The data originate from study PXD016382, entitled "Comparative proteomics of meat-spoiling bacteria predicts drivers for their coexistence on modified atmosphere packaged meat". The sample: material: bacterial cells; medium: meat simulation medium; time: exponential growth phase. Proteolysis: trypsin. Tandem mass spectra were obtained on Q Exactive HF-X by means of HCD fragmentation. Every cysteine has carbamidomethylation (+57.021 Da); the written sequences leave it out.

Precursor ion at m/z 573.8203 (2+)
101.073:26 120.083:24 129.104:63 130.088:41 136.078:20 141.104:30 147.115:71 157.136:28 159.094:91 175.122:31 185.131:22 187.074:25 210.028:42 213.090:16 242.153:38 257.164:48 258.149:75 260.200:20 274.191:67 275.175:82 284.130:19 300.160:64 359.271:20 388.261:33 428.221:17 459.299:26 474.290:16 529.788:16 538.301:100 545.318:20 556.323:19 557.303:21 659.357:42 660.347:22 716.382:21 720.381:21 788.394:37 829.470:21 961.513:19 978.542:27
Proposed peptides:
#1 APDNFKDVLK (prob. 99%)
Mods: none; Formula: C52H83N13O16; Theoretical neutral mass: 1145.6081 Da; Precursor mass error: +15.7 ppm; Matched intensity: 31%; Cleavages seen: 6 of 9; Neutral mass: 1145.626 Da; Order not fixed by the main ion series: N4-D7
Peak labels: Imm-F at 120.083 | y(1)-H2O at 129.104 | y(1)-NH3 at 130.088 | a(2) at 141.104 | y(1) at 147.115 | y(2) at 260.200 | b(3) at 284.130 | y(3) at 359.271 | y(9)-NH3 2+ at 529.788 | y(9) 2+ at 538.301 | y(8)-NH3 at 961.513 | y(8) at 978.542